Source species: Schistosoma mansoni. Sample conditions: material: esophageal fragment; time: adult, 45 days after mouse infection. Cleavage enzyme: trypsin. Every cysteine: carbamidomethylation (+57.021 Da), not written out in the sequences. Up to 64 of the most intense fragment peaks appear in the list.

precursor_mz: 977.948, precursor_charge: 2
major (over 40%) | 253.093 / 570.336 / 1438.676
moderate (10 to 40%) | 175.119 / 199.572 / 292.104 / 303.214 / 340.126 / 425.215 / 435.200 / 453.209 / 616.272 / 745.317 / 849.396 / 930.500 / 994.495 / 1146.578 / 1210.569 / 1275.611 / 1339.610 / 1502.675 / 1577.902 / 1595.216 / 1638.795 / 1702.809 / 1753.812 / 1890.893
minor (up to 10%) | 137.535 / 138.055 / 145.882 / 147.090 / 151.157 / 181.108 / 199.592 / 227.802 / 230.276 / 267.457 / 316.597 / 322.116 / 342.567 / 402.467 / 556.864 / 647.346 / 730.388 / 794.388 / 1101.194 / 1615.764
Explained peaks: b2 at 253.093, y2 at 303.214, b3-H2O at 322.116, b3 at 340.126, a4 at 425.215, b4-H2O at 435.200, b4 at 453.209, b5 at 616.272, y6 at 647.346, y7-CH4SO at 730.388, b6 at 745.317, y7 at 794.388, y9-CH4SO at 930.500, y9 at 994.495, y11-CH4SO at 1146.578, y11 at 1210.569, y12-CH4SO at 1275.611, y12 at 1339.610, y13-CH4SO at 1438.676, y13 at 1502.675, y14 at 1615.764, y15-CH4SO at 1638.795, y15 at 1702.809
Peptide: HDSLYESESIM[+15.9949]AGTDRK
How sure: secure
Modified residues: oxidation on M11; Formula: C80H127N23O32S; Theoretical neutral mass: 1953.8738 Da; Bonds covered: 9 of 16; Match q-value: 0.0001; Order not fixed by the main ion series: H1-D2, S7-E8, S9-I10, A12-D15, R16-K17